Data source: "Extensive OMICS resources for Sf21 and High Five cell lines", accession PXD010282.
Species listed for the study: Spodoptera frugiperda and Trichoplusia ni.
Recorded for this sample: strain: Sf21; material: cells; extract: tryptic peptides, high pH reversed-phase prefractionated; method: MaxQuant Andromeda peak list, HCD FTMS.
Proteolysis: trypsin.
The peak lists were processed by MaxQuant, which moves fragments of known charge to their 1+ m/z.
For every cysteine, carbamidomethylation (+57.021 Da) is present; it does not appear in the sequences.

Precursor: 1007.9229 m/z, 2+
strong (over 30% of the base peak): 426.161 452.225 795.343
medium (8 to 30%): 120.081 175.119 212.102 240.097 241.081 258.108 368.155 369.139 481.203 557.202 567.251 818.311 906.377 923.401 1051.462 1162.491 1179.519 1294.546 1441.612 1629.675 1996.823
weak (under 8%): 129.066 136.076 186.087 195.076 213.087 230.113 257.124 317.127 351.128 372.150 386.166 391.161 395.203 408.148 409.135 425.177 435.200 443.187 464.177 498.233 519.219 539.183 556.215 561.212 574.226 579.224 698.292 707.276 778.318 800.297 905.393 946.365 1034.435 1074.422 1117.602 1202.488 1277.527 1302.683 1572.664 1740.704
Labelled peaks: 175.12 -> y1 +R, 395.20 -> y3 +GY, 452.23 -> y4 +G, 567.25 -> y5 +D, 698.29 -> y6 +M, 795.34 -> y7 +P, 923.40 -> y8 +Q, 1051.46 -> y9 +Q, 1179.52 -> y10 +Q, 1294.55 -> y11 +D, 1441.61 -> y12 +F, 1572.66 -> y13 +M, 1629.68 -> y14 +G, 258.11 -> b2 +QE, 386.17 -> b3 +Q, 443.19 -> b4 +G, 574.23 -> b5 +M, 435.20 -> y4-NH3, 778.32 -> y7-NH3, 905.39 -> y8-H2O, 906.38 -> y8-NH3, 1034.44 -> y9-NH3, 1162.49 -> y10-NH3, 1277.53 -> y11-NH3, 1740.70 -> y15-NH3, 240.10 -> b2-H2O, 241.08 -> b2-NH3, 368.16 -> b3-H2O, 369.14 -> b3-NH3, 425.18 -> b4-H2O, 426.16 -> b4-NH3, 556.22 -> b5-H2O, 557.20 -> b5-NH3, 818.31 -> b7-H2O, 946.37 -> b8-H2O, 1074.42 -> b9-H2O, 1202.49 -> b10-H2O, 230.11 -> a2, 186.09 -> int(QG), 257.12 -> int(QQ), 317.13 -> int(QGM), 372.15 -> int(DQQ), 391.16 -> int(FDQ), 519.22 -> int(FDQQ), 120.08 -> imm(F), 136.08 -> imm(Y)
Assignment: QEQGMFDQQQPMDGGYR
Estimated confidence: secure
Other candidates: none in contention
Modified residues: none | Calculated monoisotopic mass: 2013.8309 Da | Precursor mass error: +0.2 ppm | Matched intensity: 87% | Bond coverage: 14 of 16 | Residues whose order the peaks leave open: Q1-E2, G15-Y16